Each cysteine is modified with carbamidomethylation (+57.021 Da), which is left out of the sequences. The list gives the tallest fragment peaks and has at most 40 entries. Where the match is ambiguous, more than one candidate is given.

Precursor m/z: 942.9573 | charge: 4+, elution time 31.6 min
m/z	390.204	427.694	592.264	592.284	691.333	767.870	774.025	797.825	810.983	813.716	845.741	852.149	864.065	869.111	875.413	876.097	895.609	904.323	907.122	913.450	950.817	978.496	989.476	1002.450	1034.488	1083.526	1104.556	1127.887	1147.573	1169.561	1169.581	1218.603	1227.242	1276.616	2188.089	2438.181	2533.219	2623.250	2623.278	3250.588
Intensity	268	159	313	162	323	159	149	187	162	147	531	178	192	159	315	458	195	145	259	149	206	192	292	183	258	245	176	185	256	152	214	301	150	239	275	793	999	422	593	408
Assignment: DAGVIHIDGGSVTNEDKPADLTMTLALDDLVAMGEGK, probability 0.90
Modifications: none | Molecular formula: C159H262N42O59S2 | Monoisotopic mass: 3767.8234 Da | Error: -6.2 ppm | Share of listed intensity explained: 37% | Bond coverage: 9 of 36 | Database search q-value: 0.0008 | Measured neutral mass: 3767.800 Da | Order not fixed by the main ion series: D1-T24, D29-L30, G34-K37
Peaks accounted for:
390.204,y4
592.284,y6
691.333,y7
950.817,b28+++
1034.488,y10
1083.526,b32+++
1147.573,y11
1218.603,y12
2188.089,b22-H2O
2438.181,b24
2533.219,b25-H2O

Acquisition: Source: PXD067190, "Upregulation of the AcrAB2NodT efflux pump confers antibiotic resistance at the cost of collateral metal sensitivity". Derived from Caulobacter vibrioides. The sample: material: whole cells (total protein fraction). Protease: trypsin. The measurements were made on timsTOF Pro.